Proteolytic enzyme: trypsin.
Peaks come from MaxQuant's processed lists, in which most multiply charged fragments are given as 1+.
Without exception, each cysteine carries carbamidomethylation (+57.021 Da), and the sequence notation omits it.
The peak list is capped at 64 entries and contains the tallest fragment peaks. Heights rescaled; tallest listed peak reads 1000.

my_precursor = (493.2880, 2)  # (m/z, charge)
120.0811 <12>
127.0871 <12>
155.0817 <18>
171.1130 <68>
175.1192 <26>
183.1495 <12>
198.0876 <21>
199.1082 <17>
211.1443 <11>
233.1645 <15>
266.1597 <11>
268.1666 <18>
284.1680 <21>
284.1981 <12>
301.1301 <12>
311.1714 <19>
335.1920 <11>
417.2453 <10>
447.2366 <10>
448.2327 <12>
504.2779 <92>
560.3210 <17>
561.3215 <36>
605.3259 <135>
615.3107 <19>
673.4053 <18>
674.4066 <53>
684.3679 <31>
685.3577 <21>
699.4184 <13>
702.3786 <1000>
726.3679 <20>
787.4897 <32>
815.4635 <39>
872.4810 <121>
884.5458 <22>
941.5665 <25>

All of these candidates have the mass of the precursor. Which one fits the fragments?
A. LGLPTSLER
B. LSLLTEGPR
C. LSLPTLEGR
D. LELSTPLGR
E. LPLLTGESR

A, which is LGLPTSLER.

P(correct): 99%
Identified fragments: 175.1192 = y1, 417.2453 = y3, 504.2779 = y4, 605.3259 = y5, 702.3786 = y6, 815.4635 = y7, 872.4810 = y8, 171.1130 = b2, 284.1981 = b3, 684.3679 = y6-H2O, 685.3577 = y6-NH3, 183.1495 = LP-CO internal, 199.1082 = PT internal, 211.1443 = LP internal, 268.1666 = GLP internal